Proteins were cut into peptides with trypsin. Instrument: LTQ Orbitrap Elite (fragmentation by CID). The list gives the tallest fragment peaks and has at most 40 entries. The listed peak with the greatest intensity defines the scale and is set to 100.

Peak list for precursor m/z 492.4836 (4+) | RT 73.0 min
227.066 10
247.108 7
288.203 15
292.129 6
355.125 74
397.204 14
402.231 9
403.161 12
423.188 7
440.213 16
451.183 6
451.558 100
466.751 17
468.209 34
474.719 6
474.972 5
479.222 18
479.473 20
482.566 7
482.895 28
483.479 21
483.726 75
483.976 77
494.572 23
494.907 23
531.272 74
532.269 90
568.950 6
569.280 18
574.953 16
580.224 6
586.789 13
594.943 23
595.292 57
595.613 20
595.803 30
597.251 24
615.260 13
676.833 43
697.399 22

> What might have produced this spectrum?
EDQLEYQEELRSHYK
Posterior probability: 99%
Other contenders: none found

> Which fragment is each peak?
402.231  y6++
466.751  y7++
531.272  y8++
397.204  y9+++
676.833  y10++
451.558  y10+++
494.572  y11+++
532.269  y12+++
574.953  y13+++
615.260  b5
586.789  y9-NH3++
227.066  b2-H2O
355.125  b3-H2O
468.209  b4-H2O
597.251  b5-H2O
292.129  int. YQ
494.907  y11+++ isotope

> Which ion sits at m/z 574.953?
The ion y13+++ gives the peak at m/z 574.953; it corresponds to the last 13 residues (QLEYQEELRSHYK), charge 3+.

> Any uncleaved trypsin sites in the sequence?
Total missed: 1 (after R11).

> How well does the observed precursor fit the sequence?
A theoretical m/z of 492.4840 puts the error at -0.8 ppm.

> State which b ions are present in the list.
b5.